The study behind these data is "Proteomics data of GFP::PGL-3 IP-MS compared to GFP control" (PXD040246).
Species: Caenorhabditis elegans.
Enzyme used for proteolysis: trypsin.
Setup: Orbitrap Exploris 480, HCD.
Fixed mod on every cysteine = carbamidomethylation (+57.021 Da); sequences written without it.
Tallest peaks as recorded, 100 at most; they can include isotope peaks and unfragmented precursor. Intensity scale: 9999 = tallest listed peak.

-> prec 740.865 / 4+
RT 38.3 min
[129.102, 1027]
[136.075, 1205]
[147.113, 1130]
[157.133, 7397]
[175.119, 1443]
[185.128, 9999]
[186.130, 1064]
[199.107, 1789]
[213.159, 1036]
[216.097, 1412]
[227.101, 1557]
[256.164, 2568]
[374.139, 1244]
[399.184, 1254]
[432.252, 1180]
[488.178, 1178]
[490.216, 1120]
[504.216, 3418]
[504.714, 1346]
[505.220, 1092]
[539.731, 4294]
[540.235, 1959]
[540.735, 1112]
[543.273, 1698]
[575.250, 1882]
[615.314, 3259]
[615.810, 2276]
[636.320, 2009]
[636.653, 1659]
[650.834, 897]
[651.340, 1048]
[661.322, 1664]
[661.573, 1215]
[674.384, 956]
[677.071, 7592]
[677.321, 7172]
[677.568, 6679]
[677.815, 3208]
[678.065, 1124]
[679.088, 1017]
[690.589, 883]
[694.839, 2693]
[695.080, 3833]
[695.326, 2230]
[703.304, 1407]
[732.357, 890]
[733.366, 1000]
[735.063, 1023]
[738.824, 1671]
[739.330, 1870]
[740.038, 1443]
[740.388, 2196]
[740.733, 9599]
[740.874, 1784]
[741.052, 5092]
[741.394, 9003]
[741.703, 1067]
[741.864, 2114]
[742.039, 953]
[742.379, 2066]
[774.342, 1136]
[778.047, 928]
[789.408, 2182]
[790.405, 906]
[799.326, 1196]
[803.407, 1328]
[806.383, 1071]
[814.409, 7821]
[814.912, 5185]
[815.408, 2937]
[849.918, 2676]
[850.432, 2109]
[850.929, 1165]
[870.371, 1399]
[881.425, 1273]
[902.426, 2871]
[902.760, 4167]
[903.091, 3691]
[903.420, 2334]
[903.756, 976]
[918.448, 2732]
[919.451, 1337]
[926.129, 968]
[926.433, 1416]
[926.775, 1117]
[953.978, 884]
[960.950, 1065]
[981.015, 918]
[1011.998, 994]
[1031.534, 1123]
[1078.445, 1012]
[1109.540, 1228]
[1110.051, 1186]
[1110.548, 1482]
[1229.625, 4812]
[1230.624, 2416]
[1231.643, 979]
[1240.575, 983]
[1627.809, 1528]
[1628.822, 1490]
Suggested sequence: ALAPEM(ox)NPVDAHAPTEAPTLEDEIKER, very strong
Mods: oxidation on M6; Formula: C126H202N34O46S; Calculated monoisotopic mass: 2959.4233 Da; Cleavages seen: 15 of 26; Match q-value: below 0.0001; From protein: Dynactin subunit 4 (dnc-4, Q18194); Species: Caenorhabditis elegans; Measured neutral mass: 2959.431 Da
Peak annotations:
175.119  y1
432.252  y3
674.384  y5
789.408  y6
918.448  y7
1031.534  y8
1229.625  y10
615.314  y10^2+
650.834  y11^2+
1627.809  y14
814.409  y14^2+
543.273  y14^3+
849.918  y15^2+
953.978  y17^2+
636.320  y17^3+
1109.540  y20^2+
778.047  y21^3+
902.426  y24^3+
677.071  y24^4+
185.128  b2
256.164  b3
157.133  a2
374.139  int(PEM(ox))
399.184  int(APTE)
488.178  int(PEM(ox)N)
186.130  b2 iso1
636.653  y17^3+ iso1
651.340  y11^2+ iso1
677.321  y24^4+ iso1
677.568  y24^4+ iso2
677.815  y24^4+ iso3
790.405  y6 iso1
814.912  y14^2+ iso1
815.408  y14^2+ iso2
902.760  y24^3+ iso1
903.091  y24^3+ iso2
903.420  y24^3+ iso3
919.451  y7 iso1
1110.051  y20^2+ iso1
1110.548  y20^2+ iso2
1230.624  y10 iso1
1628.822  y14 iso1